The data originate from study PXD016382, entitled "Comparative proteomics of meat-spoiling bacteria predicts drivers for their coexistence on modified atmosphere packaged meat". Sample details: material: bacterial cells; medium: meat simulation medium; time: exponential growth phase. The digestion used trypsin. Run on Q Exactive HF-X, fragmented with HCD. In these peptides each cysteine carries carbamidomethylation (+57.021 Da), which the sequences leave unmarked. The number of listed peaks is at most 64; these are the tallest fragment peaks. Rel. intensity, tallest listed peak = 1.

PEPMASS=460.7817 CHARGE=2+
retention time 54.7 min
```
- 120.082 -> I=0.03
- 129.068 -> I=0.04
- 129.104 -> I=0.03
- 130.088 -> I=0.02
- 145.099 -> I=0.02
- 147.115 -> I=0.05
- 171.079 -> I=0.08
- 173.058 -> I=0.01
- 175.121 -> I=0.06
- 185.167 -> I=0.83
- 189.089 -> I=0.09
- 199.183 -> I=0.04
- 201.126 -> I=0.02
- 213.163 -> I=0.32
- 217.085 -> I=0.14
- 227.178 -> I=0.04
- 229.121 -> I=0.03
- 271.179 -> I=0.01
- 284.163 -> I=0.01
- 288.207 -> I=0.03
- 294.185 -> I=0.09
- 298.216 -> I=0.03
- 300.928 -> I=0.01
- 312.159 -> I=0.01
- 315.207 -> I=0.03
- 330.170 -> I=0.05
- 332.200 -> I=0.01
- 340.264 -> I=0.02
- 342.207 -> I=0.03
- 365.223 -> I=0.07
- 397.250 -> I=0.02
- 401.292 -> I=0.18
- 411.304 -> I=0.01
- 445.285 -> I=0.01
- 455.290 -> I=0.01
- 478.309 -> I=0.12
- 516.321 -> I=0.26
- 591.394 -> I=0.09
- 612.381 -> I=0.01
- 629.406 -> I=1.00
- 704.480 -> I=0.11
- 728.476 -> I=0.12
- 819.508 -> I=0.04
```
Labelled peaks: 147.12 [y1 +K], 294.19 [y2 +F], 365.22 [y3 +A], 478.31 [y4 +L], 591.39 [y5 +I], 704.48 [y6 +L], 819.51 [y7 +D], 217.09 [b2 +TD], 330.17 [b3 +L], 129.10 [y1-H2O], 130.09 [y1-NH3], 312.16 [b3-H2O], 189.09 [a2], 298.22 [ILA internal], 332.20 [LAF internal], 340.26 [LIL internal], 342.21 [DLI internal], 411.30 [LILA internal], 445.29 [ILAF internal], 455.29 [DLIL internal], 120.08 [F immonium]
ID: TDLILAFK
Estimated confidence: 0.99
Elemental formula: C44H73N9O12
Share of listed intensity explained: 25%
Bonds covered: 7 of 7
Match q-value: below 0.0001
Observed mass: 919.549 Da
Residues the ladder does not order: none